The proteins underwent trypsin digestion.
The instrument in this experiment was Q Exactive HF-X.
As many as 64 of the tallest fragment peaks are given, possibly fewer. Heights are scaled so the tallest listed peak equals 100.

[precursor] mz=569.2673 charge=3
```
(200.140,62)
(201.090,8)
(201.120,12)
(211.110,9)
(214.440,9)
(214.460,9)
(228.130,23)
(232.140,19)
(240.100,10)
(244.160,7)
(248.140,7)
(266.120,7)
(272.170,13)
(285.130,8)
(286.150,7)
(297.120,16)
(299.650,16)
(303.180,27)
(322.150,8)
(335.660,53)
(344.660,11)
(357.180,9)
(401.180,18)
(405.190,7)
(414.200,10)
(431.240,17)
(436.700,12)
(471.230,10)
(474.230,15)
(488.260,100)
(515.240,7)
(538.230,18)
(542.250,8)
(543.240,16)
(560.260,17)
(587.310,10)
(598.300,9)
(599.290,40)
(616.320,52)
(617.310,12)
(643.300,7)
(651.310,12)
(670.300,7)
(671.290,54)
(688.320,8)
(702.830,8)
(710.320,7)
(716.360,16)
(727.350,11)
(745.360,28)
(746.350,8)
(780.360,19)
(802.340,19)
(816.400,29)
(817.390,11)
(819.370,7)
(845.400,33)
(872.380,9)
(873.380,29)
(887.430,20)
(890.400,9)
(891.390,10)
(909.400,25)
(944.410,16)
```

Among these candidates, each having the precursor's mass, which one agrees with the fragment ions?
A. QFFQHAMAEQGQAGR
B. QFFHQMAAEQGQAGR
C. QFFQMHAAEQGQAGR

QFFHQMAAEQGQAGR, labeled B.

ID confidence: almost certain
Marked peaks: 232.140 [y(2)], 303.180 [y(3)], 431.240 [y(4)], 488.260 [y(5)], 616.320 [y(6)], 745.360 [y(7)], 816.400 [y(8)], 887.430 [y(9)], 560.260 [b(4)], 688.320 [b(5)], 344.660 [b(5)++], 819.370 [b(6)], 890.400 [b(7)], 286.150 [y(3)-NH3], 471.230 [y(5)-NH3], 599.290 [y(6)-NH3], 727.350 [y(7)-H2O], 780.360 [y(14)-H2O++], 405.190 [b(3)-H2O], 542.250 [b(4)-H2O], 543.240 [b(4)-NH3], 670.300 [b(5)-H2O], 671.290 [b(5)-NH3], 335.660 [b(5)-H2O++], 802.340 [b(6)-NH3], 401.180 [b(6)-H2O++], 872.380 [b(7)-H2O], 873.380 [b(7)-NH3], 436.700 [b(7)-H2O++], 944.410 [b(8)-NH3], 248.140 [a(2)]